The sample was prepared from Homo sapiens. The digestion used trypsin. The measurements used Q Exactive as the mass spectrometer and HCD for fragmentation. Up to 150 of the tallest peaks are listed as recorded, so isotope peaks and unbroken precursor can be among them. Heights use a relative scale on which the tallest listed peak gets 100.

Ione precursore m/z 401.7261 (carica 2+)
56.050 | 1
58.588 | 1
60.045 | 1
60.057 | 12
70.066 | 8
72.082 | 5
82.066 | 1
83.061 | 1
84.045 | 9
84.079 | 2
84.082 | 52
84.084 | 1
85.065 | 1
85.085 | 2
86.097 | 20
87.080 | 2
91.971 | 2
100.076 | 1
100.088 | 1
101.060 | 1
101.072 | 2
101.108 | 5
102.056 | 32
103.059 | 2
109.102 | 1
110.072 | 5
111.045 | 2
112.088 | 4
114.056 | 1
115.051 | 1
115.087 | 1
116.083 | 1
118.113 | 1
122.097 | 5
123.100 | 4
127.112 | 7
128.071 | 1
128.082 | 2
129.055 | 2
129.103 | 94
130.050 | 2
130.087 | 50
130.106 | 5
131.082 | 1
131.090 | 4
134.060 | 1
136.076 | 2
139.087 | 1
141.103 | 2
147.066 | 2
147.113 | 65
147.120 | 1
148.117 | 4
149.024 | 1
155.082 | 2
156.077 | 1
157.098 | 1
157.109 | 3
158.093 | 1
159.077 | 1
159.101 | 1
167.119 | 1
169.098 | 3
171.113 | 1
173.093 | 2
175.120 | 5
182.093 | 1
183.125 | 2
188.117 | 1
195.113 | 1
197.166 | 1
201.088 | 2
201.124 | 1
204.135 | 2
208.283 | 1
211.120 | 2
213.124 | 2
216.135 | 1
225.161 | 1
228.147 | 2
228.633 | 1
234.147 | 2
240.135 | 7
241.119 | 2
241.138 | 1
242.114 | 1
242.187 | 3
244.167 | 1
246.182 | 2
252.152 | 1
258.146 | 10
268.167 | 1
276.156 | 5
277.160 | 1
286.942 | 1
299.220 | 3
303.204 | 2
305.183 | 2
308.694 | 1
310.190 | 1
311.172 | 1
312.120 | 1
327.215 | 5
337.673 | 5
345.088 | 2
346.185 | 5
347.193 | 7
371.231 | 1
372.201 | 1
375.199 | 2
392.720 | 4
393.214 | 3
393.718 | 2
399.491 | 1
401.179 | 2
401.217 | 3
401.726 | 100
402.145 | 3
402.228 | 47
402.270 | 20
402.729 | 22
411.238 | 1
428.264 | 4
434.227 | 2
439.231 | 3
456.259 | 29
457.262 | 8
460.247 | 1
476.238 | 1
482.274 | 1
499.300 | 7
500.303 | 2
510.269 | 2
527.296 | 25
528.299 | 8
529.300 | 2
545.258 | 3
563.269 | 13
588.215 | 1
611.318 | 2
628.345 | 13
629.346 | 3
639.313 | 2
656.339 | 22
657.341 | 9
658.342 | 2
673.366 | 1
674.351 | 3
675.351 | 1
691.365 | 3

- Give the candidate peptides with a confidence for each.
  RAVEAEK (0.99)

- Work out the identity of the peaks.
  * 147.11 = y1+
* 276.16 = y2+
* 347.19 = y3+
* 476.24 = y4+
* 228.15 = b2+
* 327.22 = b3+
* 456.26 = b4+
* 228.63 = b4++
* 527.30 = b5+
* 656.34 = b6+
* 129.10 = y1-H2O+
* 130.09 = y1-NH3+
* 258.15 = y2-H2O+
* 211.12 = b2-NH3+
* 310.19 = b3-NH3+
* 439.23 = b4-NH3+
* 510.27 = b5-NH3+
* 639.31 = b6-NH3+
* 299.22 = a3+
* 428.26 = a4+
* 499.30 = a5+
* 628.35 = a6+
* 392.72 = p-H2O++
* 393.21 = p-NH3++
* 401.73 = p++
* 72.08 = Imm-V
* 84.05 = Imm-E-H2O
* 84.08 = Imm-K-NH3
* 101.11 = Imm-K
* 102.06 = Imm-E
* 112.09 = Imm-R-NH3
* 85.09 = Imm-K-NH3 M+1
* 103.06 = Imm-E M+1
* 130.11 = y1-H2O+ M+1
* 131.09 = y1-NH3+ M+1
* 148.12 = y1+ M+1
* 277.16 = y2+ M+1
* 393.72 = p-NH3++ M+1
* 402.23 = p++ M+1
* 402.73 = p++ M+2
* 457.26 = b4+ M+1
* 500.30 = a5+ M+1
* 528.30 = b5+ M+1
* 529.30 = b5+ M+2
* 629.35 = a6+ M+1
* 657.34 = b6+ M+1
* 658.34 = b6+ M+2

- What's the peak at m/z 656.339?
  m/z 656.339 is b6+: the first 6 residues (RAVEAE), charge 1+.

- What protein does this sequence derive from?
  Nestin (NES, P48681), residues 114 to 120.

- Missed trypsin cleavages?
  1 left uncut: after R1.

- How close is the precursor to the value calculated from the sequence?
  theoretical_mz=401.7245; error=+4.0 ppm.